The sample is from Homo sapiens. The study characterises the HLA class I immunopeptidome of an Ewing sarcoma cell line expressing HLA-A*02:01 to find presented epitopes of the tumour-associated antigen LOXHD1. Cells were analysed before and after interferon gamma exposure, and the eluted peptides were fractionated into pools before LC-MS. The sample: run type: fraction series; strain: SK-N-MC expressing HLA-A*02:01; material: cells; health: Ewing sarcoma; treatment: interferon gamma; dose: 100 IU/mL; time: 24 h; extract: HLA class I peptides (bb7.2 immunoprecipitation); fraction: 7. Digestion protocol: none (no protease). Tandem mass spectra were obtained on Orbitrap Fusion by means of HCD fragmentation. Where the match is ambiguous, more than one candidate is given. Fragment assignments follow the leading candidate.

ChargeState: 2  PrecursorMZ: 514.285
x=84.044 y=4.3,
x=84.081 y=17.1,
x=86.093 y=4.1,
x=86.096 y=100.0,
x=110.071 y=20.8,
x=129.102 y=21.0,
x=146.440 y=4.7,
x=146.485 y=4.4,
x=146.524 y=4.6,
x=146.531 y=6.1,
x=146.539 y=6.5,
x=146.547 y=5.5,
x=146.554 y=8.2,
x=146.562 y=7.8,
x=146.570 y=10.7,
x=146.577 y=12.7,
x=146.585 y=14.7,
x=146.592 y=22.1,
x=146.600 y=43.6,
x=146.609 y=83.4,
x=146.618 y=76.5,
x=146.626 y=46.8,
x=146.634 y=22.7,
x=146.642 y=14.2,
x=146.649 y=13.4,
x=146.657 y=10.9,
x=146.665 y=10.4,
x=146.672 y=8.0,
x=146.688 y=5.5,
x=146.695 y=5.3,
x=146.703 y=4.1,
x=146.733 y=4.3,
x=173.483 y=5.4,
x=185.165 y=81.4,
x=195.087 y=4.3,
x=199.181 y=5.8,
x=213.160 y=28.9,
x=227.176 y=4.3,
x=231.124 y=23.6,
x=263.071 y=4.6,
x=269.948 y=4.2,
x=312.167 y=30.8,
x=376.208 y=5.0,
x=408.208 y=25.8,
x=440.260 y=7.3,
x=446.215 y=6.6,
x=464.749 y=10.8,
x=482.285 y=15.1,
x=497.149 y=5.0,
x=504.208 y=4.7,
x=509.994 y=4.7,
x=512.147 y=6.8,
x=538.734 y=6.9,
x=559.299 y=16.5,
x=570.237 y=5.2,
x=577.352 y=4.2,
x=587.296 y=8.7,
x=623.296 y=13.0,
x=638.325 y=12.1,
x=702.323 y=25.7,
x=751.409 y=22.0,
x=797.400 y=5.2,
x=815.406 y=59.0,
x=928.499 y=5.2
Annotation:
84.081,immonium K-NH3
86.096,immonium L/I
110.071,immonium H
185.165,a2
213.160,b2
312.167,y3
376.208,y7-CH4SO 2+
408.208,y7 2+
440.260,y4
464.749,y8 2+
482.285,p-CH4SO 2+
587.296,y5
638.325,y6-CH4SO
702.323,y6
751.409,y7-CH4SO
797.400,y7-H2O
815.406,y7
928.499,y8
Best match: VILDM[Oxidation]KHGV
Conf.: firm
Modified residues: oxidation on M5; Elemental formula: C45H78N12O13S; Calculated monoisotopic mass: 1026.5532 Da; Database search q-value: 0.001; Source protein: Transmembrane emp24 domain-containing protein 10 (TMED10, P49755); Protein's organism: Homo sapiens; Measured neutral mass: 1026.555 Da; Residues the ladder does not order: H7-V9